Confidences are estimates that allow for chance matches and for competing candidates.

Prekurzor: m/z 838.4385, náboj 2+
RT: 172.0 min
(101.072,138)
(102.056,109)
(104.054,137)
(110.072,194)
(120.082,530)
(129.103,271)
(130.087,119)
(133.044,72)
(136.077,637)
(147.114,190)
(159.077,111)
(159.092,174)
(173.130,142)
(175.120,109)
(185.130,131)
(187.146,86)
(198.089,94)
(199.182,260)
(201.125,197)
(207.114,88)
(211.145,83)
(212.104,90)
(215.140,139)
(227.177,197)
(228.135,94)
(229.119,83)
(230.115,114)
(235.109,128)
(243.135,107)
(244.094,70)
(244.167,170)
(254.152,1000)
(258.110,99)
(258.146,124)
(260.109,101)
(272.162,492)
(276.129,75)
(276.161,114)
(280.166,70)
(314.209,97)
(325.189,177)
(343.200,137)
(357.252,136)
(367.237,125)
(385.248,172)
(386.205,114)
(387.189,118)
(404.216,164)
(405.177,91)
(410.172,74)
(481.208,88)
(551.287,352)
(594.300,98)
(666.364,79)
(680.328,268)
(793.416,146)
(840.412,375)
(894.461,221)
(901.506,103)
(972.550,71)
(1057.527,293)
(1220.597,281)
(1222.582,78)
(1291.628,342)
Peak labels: {"147.114": "y1", "404.216": "y3", "551.287": "y4", "680.328": "y5", "793.416": "y6", "894.461": "y7", "1057.527": "y8", "1220.597": "y9", "1291.628": "y10", "159.077": "b2", "272.162": "b3", "385.248": "b4", "129.103": "y1-H2O", "130.087": "y1-NH3", "258.146": "y2-H2O", "386.205": "y3-H2O", "387.189": "y3-NH3", "254.152": "b3-H2O", "367.237": "b4-H2O", "244.167": "a3", "357.252": "a4", "173.130": "internal SL-CO", "185.130": "internal IA", "187.146": "internal TI-CO", "199.182": "internal LI-CO", "201.125": "internal SL", "207.114": "internal AY-CO", "215.140": "internal TI", "227.177": "internal LI", "230.115": "internal QE-CO", "235.109": "internal AY", "243.135": "internal IE", "258.110": "internal QE", "314.209": "internal SLI", "405.177": "internal EFQ", "101.072": "imm Q", "102.056": "imm E", "120.082": "imm F", "136.077": "imm Y"}
Possible sequences:
* ASLIAYYTIEFQEK	99%
Molecular formula: C79H118N16O24 | Matched intensity: 75% | Cleavages seen: 11 of 13 | Protein's organism: Candida albicans | Observed mass: 1674.862 Da

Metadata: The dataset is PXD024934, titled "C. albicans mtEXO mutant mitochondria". The sample was taken from Candida albicans. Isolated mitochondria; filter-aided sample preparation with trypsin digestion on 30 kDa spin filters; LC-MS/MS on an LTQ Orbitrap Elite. Experimental condition: material: isolated mitochondria; extract: FASP trypsin digest. Digestion: trypsin. Instrument and fragmentation method: LTQ Orbitrap Elite, HCD.